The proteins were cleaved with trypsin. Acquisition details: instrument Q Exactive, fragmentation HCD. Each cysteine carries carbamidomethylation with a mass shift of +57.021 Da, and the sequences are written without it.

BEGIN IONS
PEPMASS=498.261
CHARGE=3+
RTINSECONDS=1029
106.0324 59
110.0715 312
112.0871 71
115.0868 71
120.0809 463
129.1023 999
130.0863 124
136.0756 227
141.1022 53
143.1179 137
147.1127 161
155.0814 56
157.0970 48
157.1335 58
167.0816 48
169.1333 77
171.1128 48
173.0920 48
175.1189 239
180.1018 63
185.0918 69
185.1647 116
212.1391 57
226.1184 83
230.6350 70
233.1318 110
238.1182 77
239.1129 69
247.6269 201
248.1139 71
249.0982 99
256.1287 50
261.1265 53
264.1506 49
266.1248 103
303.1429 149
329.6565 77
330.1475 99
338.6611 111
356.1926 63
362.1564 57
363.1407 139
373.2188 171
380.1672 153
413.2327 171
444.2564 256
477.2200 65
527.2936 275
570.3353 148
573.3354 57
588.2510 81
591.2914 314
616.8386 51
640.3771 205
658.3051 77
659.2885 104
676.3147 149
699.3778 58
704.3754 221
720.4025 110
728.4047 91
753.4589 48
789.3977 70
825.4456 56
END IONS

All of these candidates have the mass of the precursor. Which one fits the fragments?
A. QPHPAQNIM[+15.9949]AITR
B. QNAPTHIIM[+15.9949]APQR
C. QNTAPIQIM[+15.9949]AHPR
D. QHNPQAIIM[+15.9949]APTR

QHNPQAIIM[+15.9949]APTR, choice D.

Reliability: 99%
Peaks accounted for: 591.2914: y5, 110.0715: imm H, 527.2936: y5-CH4SO, 444.2564: y4, 175.1189: y1, 704.3754: y6, 640.3771: y6-CH4SO, 373.2188: y3, 380.1672: b3, 303.1429: b5++, 676.3147: b6, 363.1407: b3-NH3, 338.6611: b6++, 659.2885: b6-NH3, 266.1248: b2, 330.1475: b6-NH3++, 249.0982: b2-NH3, 588.2510: b5-NH3, 329.6565: b6-H2O++, 658.3051: b6-H2O, 112.0871: imm R-NH3, 248.1139: b2-H2O, 789.3977: b7, 239.1129: b4++, 477.2200: b4, 356.1926: y3-NH3, 362.1564: b3-H2O, 753.4589: y7-CH4SO